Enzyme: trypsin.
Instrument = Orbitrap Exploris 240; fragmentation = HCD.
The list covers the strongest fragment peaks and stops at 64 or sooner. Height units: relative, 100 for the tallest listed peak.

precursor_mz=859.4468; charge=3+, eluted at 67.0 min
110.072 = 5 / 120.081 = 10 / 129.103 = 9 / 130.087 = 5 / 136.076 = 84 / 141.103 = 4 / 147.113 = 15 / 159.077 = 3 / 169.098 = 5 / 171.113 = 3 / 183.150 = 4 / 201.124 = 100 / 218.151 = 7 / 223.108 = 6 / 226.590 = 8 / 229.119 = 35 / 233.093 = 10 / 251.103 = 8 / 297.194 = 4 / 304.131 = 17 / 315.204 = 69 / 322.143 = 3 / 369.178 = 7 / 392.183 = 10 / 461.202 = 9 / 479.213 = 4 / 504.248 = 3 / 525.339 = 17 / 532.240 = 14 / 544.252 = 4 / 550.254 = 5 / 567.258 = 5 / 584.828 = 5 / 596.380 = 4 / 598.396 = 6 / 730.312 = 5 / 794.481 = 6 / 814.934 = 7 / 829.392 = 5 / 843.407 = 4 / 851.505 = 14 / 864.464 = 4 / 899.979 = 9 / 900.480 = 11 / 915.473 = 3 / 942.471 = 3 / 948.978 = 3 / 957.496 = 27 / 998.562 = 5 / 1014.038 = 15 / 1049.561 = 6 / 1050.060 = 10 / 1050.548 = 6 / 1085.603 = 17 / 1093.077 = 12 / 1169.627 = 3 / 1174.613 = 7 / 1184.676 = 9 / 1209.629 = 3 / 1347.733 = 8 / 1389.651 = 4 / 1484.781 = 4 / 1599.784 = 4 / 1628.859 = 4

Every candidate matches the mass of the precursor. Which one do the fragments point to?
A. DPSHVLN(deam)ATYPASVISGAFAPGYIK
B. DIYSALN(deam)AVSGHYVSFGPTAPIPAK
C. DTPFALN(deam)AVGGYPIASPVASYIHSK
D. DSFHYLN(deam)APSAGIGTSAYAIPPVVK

The answer is DIYSALN(deam)AVSGHYVSFGPTAPIPAK, option B.

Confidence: very strong, 98%
Peak annotations: y1 (147.113) | y2 (218.151) | y3 (315.204) | y5 (525.339) | y6 (596.380) | y8 (794.481) | y9 (851.505) | y10 (998.562) | y11 (1085.603) | y12 (1184.676) | y13 (1347.733) | y14 (1484.781) | y16 (1628.859) | y16++ (814.934) | y17++ (864.464) | y18++ (899.979) | y19++ (957.496) | y20++ (1014.038) | y21++ (1049.561) | y22++ (1093.077) | y23++ (1174.613) | b2 (229.119) | b3 (392.183) | b4 (479.213) | b5 (550.254) | y1-H2O (129.103) | y1-NH3 (130.087) | y3-H2O (297.194) | y19-NH3++ (948.978) | b4-H2O (461.202) | b5-H2O (532.240) | a2 (201.124) | int AP-CO (141.103) | int SA (159.077) | int AP (169.098) | int AV (171.113) | int YS-CO (223.108) | int YS-H2O (233.093) | int YS (251.103) | int YSA-H2O (304.131) | int YSA (322.143) | H immonium (110.072) | F immonium (120.081) | Y immonium (136.076) | y18++ iso1 (900.480) | y21++ iso1 (1050.060)